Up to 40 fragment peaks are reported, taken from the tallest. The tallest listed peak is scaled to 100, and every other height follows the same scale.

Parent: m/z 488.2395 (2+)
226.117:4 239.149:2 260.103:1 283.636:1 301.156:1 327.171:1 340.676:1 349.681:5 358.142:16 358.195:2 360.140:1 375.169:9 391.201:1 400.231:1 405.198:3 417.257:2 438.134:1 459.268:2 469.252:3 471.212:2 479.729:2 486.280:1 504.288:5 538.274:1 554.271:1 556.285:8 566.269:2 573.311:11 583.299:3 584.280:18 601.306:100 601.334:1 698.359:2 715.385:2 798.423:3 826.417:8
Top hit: VRSGSNPQM - 95%
Mods: none
Elemental formula: C38H66N14O14S
Error: +4.2 ppm
Intensity explained: 84%
Bonds covered: 4 of 8
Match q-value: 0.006
Source protein: Islet amyloid polypeptide (Iapp, P12968)
Location: 26-34
Organism: Mus musculus
Order not fixed by the main ion series: V1-G4, S5-N6
Interpreted peaks: [(226.117, "PQ internal"), (239.149, "b2-NH3"), (301.156, "b6++"), (340.676, "b7-H2O++"), (349.681, "b7++"), (358.142, "y3-NH3"), (375.169, "y3"), (400.231, "b4"), (405.198, "b8-NH3++"), (469.252, "b5-H2O"), (479.729, "parent-NH3++"), (573.311, "a6"), (583.299, "b6-H2O"), (584.280, "b6-NH3"), (601.306, "b6"), (698.359, "b7"), (798.423, "a8"), (826.417, "b8")]

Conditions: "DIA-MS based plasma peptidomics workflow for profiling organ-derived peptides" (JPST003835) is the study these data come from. This one is from Mus musculus. Sample details: material: pancreas; extract: endogenous peptide extract. The peptides were measured without protease digestion. The mass spectrometer used for acquisition was timsTOF HT.